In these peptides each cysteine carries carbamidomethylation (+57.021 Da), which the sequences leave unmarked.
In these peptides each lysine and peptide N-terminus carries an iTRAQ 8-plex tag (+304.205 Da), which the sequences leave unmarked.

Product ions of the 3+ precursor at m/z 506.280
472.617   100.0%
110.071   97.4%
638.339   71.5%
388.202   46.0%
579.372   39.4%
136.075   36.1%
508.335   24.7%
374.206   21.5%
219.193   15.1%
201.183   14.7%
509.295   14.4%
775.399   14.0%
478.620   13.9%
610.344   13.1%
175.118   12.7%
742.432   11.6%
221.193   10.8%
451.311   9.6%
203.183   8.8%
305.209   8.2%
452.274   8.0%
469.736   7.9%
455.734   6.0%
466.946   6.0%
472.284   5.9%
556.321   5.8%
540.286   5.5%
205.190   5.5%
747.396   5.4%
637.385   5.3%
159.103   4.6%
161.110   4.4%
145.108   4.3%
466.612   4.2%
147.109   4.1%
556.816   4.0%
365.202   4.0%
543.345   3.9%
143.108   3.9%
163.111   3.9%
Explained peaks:
mz,ion
451.311,y1 +K
508.335,y2 +G
579.372,y3 +A
742.432,y4 +Y
452.274,b1 +F
509.295,b2 +G
638.339,b3 +E
775.399,b4 +H
388.202,b4^2
469.736,b5^2 +Y
610.344,a3
110.071,Imm-H
136.075,Imm-Y
305.209,cleaved tag
Sequence: FGEHYAGK (confidence 0.99)
Mods: only the fixed ones
Formula: C56[13C]14H105N17[15N]2O18
Intensity explained: 59%
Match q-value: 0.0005
Protein match: Orn/DAP/Arg decarboxylase 2 N-terminal domain-containing protein (PTTT1_LOCUS40689, A0A8J9TAG8)
Precursor neutral mass: 1515.818 Da
Order not fixed by the main ion series: none

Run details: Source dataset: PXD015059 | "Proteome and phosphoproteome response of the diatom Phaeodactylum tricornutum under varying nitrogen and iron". The biological source of the sample is Phaeodactylum tricornutum. The sample: material: cells. Proteolysis: trypsin. Instrument for these spectra: LTQ Orbitrap Velos.